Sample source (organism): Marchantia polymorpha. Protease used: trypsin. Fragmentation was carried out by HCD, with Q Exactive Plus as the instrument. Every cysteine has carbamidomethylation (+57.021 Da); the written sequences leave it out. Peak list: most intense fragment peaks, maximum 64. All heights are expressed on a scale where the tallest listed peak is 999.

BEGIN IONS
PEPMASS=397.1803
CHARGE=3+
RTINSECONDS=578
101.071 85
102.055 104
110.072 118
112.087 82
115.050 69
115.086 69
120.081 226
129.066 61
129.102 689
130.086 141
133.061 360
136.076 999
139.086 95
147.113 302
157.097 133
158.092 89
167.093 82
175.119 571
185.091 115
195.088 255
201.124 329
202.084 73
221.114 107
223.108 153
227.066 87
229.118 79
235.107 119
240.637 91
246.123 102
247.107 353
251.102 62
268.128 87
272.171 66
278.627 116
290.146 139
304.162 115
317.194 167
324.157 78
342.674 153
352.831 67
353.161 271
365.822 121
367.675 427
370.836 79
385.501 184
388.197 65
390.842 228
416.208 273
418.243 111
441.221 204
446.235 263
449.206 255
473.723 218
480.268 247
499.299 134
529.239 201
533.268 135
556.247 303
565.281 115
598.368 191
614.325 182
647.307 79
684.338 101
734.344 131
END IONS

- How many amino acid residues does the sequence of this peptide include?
  Its length is 9 residues.

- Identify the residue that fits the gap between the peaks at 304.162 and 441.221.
  A difference of 137.059 is observed; it matches histidine (H), residue mass 137.059.

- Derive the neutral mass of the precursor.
  First m/z − 1.00728, then × 3: 1188.519 Da.

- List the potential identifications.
  DQDFKDHER
How sure: very strong, 99%

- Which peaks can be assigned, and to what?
  175.119: y1
556.247: y4
416.208: y6²⁺
120.081: imm. F
473.723: y7²⁺
441.221: y3
529.239: y8-NH3²⁺
342.674: y5²⁺
110.072: imm. H
278.627: y4²⁺
304.162: y2
221.114: y3²⁺
102.055: imm. E
684.338: y5
158.092: y1-NH3
227.066: b2-NH3
101.071: imm. Q
112.087: imm. R-NH3

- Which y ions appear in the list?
  y1, y2, y3, y4, y5, y6 and y7.